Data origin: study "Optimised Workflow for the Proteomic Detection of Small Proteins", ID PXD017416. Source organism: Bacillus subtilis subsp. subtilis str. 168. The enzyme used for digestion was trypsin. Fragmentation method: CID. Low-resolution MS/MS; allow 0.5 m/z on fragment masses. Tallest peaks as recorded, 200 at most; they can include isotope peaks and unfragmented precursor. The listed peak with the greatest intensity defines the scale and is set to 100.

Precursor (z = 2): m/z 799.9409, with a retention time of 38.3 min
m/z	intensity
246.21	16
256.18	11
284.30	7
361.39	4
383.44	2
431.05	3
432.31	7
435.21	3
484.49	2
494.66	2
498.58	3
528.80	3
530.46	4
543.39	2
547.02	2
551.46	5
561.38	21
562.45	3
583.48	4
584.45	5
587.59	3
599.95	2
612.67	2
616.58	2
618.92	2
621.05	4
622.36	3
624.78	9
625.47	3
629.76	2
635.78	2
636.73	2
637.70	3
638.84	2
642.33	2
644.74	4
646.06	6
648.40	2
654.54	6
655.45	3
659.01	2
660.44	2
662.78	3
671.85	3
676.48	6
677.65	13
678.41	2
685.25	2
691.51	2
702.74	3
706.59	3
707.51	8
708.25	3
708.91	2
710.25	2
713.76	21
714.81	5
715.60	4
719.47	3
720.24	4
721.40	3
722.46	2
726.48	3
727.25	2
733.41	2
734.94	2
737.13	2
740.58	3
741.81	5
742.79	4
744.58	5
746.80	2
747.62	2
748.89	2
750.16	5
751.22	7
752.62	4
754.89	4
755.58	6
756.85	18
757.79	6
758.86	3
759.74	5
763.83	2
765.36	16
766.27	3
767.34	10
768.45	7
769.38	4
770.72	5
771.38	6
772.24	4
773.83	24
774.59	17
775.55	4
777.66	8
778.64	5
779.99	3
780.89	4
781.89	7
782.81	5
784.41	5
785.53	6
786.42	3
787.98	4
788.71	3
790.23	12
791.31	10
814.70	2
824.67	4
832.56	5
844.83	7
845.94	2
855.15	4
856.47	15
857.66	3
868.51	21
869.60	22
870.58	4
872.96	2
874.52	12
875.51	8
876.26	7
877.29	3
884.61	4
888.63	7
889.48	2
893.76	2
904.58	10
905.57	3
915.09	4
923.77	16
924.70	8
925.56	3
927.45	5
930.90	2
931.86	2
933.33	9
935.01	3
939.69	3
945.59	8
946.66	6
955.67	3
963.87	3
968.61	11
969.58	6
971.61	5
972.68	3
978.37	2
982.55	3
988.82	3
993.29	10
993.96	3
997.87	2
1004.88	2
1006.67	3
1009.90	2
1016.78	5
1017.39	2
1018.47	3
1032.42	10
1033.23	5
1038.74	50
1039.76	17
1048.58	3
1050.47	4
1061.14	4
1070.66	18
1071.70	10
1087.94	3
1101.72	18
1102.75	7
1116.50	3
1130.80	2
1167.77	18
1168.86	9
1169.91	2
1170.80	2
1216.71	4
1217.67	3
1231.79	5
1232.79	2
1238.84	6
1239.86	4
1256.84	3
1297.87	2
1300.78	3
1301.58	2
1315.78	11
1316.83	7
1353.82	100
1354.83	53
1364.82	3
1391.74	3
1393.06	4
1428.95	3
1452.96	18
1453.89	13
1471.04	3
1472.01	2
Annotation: y2 246.21, y3 361.39, y4 432.31, y5 561.38, y6 676.48, y8 832.56, y9 945.59, y10 1101.72, y11 1216.71, y12 1315.78, y13 1428.95, b2 284.30, b3 383.44, b5 654.54, b7 824.67, b8 923.77, b9 1038.74, b10 1167.77, b11 1238.84, b12 1353.82, b12^2+ 677.65, b13 1452.96, a2 256.18, y5 isotope 562.45, b5 isotope 655.45, b8 isotope 924.70, y9 isotope 946.66, b9 isotope 1039.76, y10 isotope 1102.75, b10 isotope 1168.86, y11 isotope 1217.67, b11 isotope 1239.86, y12 isotope 1316.83, b12 isotope 1354.83, b13 isotope 1453.89
Suggested sequence: (cam)-IIVDRLGVDEADVK
Certainty: 0.85
Competing matches: other 0.15
Modified residues: carbamidomethylation on the N-terminus
Molecular formula: C69H119N19O24
Calculated monoisotopic mass: 1597.8675 Da
Precursor error: -0.2 ppm
Intensity explained: 38%
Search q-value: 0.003
Species: Bacillus subtilis
Stretches of unproven order: none